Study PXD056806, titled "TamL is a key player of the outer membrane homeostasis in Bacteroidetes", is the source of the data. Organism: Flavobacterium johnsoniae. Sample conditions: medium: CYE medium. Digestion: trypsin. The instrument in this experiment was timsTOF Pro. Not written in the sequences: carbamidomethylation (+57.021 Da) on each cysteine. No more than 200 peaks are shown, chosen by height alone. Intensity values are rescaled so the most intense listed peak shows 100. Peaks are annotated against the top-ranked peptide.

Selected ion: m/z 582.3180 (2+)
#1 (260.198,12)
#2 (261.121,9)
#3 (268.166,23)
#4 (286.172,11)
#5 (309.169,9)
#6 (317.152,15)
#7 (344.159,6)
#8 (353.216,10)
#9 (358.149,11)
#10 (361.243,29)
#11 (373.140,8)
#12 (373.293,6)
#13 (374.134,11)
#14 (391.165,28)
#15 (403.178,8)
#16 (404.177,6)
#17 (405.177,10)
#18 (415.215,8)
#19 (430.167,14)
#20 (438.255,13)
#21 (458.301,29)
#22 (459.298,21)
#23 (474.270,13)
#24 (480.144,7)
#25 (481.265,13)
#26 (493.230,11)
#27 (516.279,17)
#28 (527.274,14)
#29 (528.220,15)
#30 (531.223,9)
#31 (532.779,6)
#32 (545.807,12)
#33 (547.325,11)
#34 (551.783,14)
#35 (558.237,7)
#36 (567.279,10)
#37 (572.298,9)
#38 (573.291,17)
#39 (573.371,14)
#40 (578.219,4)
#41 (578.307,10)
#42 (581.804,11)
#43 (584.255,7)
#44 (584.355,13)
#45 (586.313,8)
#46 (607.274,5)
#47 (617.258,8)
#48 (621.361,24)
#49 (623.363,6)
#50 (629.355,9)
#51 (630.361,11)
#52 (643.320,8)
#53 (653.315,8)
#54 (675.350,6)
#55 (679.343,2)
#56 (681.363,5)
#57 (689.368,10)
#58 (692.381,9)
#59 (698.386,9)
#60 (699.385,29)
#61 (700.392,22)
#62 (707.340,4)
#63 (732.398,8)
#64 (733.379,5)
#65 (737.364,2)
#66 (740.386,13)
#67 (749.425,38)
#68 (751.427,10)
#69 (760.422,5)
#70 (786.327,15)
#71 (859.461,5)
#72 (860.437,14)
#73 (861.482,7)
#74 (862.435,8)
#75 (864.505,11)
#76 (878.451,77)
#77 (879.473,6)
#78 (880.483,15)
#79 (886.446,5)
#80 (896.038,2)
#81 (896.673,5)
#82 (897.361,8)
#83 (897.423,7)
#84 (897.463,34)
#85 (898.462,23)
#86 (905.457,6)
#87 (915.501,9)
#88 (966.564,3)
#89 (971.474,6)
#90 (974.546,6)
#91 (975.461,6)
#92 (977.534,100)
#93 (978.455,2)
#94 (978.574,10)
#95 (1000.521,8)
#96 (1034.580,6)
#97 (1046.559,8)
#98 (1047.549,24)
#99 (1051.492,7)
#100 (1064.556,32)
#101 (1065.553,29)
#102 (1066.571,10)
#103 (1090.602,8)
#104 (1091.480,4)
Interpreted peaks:
  260.198 y2+
  361.243 y3+
  458.301 y4+
  621.361 y5+
  749.425 y6+
  878.451 y7+
  977.534 y8+
  1064.556 y9+
  532.779 y9++
  286.172 b3+
  415.215 b4+
  732.398 y6-NH3+
  860.437 y7-H2O+
  1046.559 y9-H2O+
  1047.549 y9-NH3+
  268.166 b3-H2O+
  886.446 b8-H2O+
  1065.553 y9+ isotope
Match: VSVEQYPTLK, almost certain
Modifications: none | Formula: C53H86N12O17 | Matched intensity: 36% | Cleavages seen: 8 of 9 | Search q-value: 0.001 | Observed mass: 1162.621 Da | Residues the ladder does not order: L9-K10